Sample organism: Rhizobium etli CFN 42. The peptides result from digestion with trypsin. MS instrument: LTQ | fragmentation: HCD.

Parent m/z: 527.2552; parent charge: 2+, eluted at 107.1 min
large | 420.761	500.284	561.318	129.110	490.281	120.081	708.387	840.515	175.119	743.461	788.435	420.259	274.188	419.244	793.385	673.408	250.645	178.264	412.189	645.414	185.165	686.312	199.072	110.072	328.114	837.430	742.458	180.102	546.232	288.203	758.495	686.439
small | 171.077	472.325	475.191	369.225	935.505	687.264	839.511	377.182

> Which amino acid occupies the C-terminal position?
Arginine [R].

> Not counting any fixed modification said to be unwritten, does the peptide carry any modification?
No reportable modification.

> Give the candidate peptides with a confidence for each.
ESEFAAMLR [very high, 99%]

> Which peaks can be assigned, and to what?
175.12 [y1] | 288.20 [y2] | 419.24 [y3] | 490.28 [y4] | 561.32 [y5] | 708.39 [y6] | 837.43 [y7] | 199.07 [b2-H2O] | 328.11 [b3-H2O] | 120.08 [immonium F]

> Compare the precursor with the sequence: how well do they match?
Since the calculated m/z is 527.2553, the error works out to -0.2 ppm.

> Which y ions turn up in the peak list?
y1, y2, y3, y4, y5, y6 and y7.

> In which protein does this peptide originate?
Probable N-methylhydantoinase (ATP-hydrolyzing)/5-oxoprolinase protein (RHE_PE00300, Q2K0U1), residues 850 to 858.